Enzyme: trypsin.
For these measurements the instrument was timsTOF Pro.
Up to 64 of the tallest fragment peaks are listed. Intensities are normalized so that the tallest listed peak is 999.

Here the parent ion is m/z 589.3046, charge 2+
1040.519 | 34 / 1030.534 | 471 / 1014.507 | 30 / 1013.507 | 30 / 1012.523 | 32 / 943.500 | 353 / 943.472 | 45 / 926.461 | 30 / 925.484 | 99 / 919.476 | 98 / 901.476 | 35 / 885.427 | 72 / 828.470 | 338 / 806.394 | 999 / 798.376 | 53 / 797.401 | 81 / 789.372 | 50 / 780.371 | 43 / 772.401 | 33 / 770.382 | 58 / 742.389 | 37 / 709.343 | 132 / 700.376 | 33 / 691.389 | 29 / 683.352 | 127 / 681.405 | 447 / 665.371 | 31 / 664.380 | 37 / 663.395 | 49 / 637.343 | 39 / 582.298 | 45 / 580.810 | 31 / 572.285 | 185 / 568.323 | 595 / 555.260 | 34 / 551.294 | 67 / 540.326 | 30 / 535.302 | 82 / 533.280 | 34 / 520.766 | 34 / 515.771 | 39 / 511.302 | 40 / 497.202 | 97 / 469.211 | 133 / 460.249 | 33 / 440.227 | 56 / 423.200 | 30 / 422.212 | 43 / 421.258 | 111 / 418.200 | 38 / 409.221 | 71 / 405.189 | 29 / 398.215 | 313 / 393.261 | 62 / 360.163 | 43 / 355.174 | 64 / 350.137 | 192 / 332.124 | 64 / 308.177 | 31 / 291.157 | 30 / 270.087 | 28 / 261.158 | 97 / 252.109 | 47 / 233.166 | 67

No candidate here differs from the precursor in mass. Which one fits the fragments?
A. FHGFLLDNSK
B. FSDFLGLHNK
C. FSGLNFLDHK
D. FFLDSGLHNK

Answer: B

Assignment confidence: very high
Ions assigned: 568.32 y5; 1030.53 y9; 681.41 y6; 943.50 y8; 828.47 y7; 398.22 y3; 350.14 b3; 469.21 a4; 421.26 int. LGLH; 925.48 y8-H2O; 261.16 y2; 497.20 b4; 551.29 y5-NH3; 332.12 b3-H2O; 252.11 int. HN; 422.21 int. GLHN; 511.30 y4; 515.77 y9 2+; 664.38 y6-NH3; 1012.52 y9-H2O; 1014.51 y9-NH3 isotope; 926.46 y8-NH3; 1013.51 y9-NH3